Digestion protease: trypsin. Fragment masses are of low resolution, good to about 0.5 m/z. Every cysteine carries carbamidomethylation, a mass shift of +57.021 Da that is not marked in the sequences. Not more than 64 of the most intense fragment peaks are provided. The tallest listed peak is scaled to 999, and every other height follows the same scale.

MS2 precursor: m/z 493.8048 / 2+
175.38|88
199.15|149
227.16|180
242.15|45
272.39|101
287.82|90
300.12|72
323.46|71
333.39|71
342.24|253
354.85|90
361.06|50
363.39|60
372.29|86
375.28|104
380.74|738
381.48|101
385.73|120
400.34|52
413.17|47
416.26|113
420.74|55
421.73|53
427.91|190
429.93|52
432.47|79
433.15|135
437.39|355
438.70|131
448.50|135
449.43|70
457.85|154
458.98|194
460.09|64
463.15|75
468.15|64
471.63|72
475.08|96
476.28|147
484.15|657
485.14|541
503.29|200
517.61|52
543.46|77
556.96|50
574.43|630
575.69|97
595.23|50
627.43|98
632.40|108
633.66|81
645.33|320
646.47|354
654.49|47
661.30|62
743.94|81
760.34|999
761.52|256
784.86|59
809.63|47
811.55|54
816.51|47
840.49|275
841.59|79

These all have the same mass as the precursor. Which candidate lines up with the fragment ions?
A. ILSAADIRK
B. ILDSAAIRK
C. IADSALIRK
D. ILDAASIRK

ILDAASIRK, option D. Counting the matched b and y ions gives 8 for A, 10 for B, 6 for C and 15 for D.

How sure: confident, 99%
Peak identities: 760.34 -> y7, 380.74 -> y7^2, 484.15 -> b5, 574.43 -> y5, 437.39 -> y8^2, 645.33 -> y6, 840.49 -> b8, 761.52 -> y7 M+1, 342.24 -> b3, 503.29 -> y4, 227.16 -> b2, 199.15 -> a2, 416.26 -> y3, 287.82 -> y5^2, 841.59 -> b8 M+1, 413.17 -> b4